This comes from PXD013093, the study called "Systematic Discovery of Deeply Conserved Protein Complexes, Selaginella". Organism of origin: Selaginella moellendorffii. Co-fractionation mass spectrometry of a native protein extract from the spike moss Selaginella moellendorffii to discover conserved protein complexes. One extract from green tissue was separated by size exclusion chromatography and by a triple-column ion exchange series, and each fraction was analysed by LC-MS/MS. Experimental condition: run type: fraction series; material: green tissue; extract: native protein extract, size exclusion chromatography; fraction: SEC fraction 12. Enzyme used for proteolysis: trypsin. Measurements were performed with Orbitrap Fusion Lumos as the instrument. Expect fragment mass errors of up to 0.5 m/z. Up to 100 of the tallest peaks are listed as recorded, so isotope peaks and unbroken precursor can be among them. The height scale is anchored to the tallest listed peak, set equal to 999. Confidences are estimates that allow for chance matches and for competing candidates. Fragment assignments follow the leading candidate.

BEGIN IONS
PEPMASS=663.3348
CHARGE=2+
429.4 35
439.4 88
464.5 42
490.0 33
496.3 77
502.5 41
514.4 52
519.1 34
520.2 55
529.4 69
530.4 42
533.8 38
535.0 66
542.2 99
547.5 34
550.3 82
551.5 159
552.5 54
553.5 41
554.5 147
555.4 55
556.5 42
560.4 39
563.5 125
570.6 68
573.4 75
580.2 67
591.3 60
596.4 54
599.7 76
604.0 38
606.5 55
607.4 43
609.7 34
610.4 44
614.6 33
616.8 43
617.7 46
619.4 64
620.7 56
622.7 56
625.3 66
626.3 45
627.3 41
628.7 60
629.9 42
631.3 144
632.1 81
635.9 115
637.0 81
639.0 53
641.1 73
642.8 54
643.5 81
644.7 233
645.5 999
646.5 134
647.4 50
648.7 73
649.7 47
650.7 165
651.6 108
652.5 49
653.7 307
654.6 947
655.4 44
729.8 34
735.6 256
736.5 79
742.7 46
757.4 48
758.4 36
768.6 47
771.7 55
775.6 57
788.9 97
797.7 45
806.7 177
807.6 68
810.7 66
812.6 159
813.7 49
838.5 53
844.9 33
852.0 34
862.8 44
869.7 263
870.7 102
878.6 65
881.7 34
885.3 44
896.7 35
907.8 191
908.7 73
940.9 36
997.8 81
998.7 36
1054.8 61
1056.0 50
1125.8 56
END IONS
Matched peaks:
- y4, 464.5
- y5 +S, 551.5
- y7 +AL, 735.6
- y8 +A, 806.7
- y9 +T, 907.8
- y10 +M[+15.9949], 1054.8
- y11 +A, 1125.8
- b8, 775.6
- b9 +S, 862.8
- y11++ or a6, 563.5
- parent-H2O++, 654.6
- y5 isotope, 552.5
- y7 isotope, 736.5
- y8 isotope, 807.6
- y9 isotope, 908.7
Best match: LSAM[+15.9949]TAALSETSK (very high, 99%)
Molecular formula: C54H96N14O22S
Calculated mass: 1324.6544 Da
Intensity explained: 26%
Bonds covered: 7 of 12
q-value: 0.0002
Protein match: ADP,ATP carrier protein (SELMODRAFT_101296, D8RTL8)
Location: 588-600
Measured neutral mass: 1324.655 Da
Stretches of unproven order: L1-S2, A7-L8, E10-K13